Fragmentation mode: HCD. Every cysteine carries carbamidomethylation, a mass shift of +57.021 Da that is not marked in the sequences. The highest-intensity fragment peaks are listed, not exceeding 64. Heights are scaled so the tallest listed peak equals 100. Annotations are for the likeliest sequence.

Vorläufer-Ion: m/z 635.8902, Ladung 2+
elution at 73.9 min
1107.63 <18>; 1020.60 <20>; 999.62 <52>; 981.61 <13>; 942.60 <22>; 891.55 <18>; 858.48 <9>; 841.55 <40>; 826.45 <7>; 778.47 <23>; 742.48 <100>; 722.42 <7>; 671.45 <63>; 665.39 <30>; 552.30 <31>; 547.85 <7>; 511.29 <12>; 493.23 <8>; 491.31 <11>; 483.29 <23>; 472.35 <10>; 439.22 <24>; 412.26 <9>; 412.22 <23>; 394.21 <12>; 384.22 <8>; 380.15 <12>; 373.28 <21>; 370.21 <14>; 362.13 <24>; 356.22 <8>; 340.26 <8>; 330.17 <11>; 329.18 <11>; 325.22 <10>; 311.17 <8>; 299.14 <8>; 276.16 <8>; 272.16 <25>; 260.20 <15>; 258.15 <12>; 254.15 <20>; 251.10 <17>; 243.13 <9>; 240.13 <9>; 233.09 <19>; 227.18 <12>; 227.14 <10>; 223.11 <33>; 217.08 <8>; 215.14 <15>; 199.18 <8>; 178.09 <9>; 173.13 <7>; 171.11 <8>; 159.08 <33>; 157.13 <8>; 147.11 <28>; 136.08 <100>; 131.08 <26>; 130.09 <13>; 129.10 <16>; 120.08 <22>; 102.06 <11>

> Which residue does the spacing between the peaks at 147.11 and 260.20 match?
The peaks are 113.09 apart, matching leucine or isoleucine (L/I) with residue mass 113.08.

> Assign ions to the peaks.
y8+ = 742.48, y7+ = 671.45, y11+ = 999.62, y9+ = 841.55, b2+ = 159.08, y1+ = 147.11, a2+ = 131.08, b3+ = 272.16, b5-H2O+ = 412.22, y10+ = 942.60, y3+ = 373.28, b3-H2O+ = 254.15, y1-H2O+ = 129.10, y2+ = 260.20, y11-H2O+ = 981.61, y1-NH3+ = 130.09, int LL = 227.18, b6-H2O+ = 511.29, int GTV = 258.15, y11-H2O++ = 491.31, b4+ = 329.18, y4+ = 472.35, int GTV-H2O = 240.13, b4-H2O+ = 311.17, int LL-CO = 199.18, int LG = 171.11, y12-H2O++ = 547.85

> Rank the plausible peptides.
SALGTVAGAAVLLK
Match confidence: very strong
Likely also present: YSELIILYEK, charge 2, m/z 635.85; its peaks: b2+ = 251.10, y2+ = 276.16, b3+ = 380.15, y3+ = 439.22, b4+ = 493.23, y4+ = 552.30, y5+ = 665.39, y6+ = 778.47, y7+ = 891.55, y8+ = 1020.60, y9+ = 1107.63